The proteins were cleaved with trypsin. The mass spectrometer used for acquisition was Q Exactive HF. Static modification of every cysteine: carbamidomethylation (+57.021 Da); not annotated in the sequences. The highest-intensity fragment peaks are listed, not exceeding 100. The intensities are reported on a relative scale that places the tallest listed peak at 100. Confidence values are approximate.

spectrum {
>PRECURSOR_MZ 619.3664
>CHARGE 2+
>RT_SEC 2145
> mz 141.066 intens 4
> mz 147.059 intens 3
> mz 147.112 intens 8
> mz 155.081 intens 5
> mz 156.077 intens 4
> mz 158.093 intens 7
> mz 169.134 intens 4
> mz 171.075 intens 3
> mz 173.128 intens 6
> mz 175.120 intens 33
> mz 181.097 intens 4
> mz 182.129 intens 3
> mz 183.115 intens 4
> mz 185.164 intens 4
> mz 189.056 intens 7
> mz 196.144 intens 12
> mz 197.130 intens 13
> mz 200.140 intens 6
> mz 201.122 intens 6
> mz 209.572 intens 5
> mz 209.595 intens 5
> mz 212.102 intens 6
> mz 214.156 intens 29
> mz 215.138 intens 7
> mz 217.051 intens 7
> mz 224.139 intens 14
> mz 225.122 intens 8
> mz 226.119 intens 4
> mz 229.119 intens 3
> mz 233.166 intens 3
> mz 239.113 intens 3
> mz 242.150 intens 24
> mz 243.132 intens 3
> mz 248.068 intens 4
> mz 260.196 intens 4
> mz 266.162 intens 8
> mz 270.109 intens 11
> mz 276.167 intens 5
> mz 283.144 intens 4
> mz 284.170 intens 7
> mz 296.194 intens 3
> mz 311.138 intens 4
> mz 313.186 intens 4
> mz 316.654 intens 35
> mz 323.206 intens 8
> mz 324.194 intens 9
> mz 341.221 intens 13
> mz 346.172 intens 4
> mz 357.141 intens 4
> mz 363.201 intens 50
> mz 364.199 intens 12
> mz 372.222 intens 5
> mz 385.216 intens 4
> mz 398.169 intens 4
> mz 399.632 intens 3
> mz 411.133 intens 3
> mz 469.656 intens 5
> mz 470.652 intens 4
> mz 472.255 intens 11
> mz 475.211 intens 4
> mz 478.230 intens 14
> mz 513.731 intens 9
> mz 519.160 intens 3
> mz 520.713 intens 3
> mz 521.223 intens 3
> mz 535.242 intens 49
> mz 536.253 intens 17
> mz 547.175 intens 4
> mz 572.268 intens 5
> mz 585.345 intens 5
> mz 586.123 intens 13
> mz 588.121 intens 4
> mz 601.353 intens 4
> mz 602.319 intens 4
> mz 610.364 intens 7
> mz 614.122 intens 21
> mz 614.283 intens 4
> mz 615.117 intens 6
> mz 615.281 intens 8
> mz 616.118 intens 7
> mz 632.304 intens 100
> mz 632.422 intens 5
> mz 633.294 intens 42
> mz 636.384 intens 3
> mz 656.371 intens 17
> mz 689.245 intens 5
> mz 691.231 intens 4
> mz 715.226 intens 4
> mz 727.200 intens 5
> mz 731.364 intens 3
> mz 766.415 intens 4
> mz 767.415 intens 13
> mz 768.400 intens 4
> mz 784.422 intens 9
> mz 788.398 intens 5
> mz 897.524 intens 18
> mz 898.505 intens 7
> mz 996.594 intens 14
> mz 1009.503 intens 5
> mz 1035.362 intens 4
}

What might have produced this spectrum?
QLVLQAISTHK
Reliability: 99%

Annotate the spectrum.
214.156 [a2]; 242.150 [b2]; 897.524 [y8]; 656.371 [y6]; 996.594 [y9]; 224.139 [b2-18]; 767.415 [y7-17]; 341.221 [b3]; 472.255 [y4]; 324.194 [b3-17]; 784.422 [y7]; 147.112 [y1]; 323.206 [b3-18]; 225.122 [b2-17]; 266.162 [y2-18]; 284.170 [y2]; 610.364 [p-18^2]; 585.345 [y5]; 766.415 [y7-18]; 313.186 [internal-LQA]; 385.216 [y3]; 636.384 [b6-17]

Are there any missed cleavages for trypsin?
Zero missed sites.

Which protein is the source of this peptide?
Testis-specific H1 histone (H1-7, Q75WM6), residues 62 to 72.